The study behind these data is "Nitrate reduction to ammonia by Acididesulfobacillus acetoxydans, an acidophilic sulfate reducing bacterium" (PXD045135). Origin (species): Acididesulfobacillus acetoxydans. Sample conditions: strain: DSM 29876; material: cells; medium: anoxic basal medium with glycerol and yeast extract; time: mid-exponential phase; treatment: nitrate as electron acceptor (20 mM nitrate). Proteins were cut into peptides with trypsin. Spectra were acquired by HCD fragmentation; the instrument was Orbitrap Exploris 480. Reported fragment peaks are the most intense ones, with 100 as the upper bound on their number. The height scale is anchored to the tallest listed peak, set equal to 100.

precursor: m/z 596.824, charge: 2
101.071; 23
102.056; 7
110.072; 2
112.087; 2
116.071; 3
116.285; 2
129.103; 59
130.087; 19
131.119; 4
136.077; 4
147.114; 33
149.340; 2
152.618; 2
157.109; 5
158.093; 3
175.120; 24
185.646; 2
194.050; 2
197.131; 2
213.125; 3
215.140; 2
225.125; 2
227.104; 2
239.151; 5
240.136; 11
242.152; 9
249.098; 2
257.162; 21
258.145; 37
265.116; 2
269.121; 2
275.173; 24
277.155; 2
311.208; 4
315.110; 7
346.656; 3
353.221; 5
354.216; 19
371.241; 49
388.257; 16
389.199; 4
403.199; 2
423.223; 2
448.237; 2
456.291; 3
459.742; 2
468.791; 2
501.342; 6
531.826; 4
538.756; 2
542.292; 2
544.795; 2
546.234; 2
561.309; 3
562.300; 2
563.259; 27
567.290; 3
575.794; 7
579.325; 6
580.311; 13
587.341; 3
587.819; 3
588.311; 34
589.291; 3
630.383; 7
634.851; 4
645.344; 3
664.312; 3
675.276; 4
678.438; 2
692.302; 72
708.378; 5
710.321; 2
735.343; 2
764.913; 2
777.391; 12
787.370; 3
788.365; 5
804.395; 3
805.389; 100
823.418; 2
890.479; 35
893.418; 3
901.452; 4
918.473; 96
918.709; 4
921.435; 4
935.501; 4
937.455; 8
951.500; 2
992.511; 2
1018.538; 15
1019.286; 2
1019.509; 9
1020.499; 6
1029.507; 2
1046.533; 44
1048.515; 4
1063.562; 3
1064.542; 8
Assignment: RQYDEILQK 99%
Formula: C52H85N15O17; Calculated mass: 1191.6248 Da; Share of listed intensity explained: 71%; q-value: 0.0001; From protein: Universal stress protein (DEACI_0468, A0A8S0W6G9); Location: 104-112; Protein's organism: Acididesulfobacillus acetoxydans
Ions assigned: b(6) = 805.39, b(7) = 918.47, b(5) = 692.30, y(1)-H2O = 129.10, b(8) = 1046.53, y(2)-NH3 = 258.15, a(7) = 890.48, parent-NH3 2+ = 588.31, y(1) = 147.11, b(4) = 563.26, y(2) = 275.17, Q immonium = 101.07, y(2)-H2O = 257.16, y(1)-NH3 = 130.09, y(3) = 388.26, a(8) = 1018.54, a(6) = 777.39, y(8)-NH3 = 1019.51, internal LQ = 242.15, y(5) = 630.38, E immonium = 102.06, y(4) = 501.34, b(6)-NH3 = 788.37, b(7)-NH3 = 901.45, Y immonium = 136.08, b(5)-NH3 = 675.28, parent-H2O 2+ = 587.82, b(6)-H2O = 787.37, b(5) 2+ = 346.66, a(5) = 664.31, b(8)-NH3 = 1029.51, b(7) 2+ = 459.74, b(4)-NH3 = 546.23, b(6) 2+ = 403.20, b(3) = 448.24, R-NH3 immonium = 112.09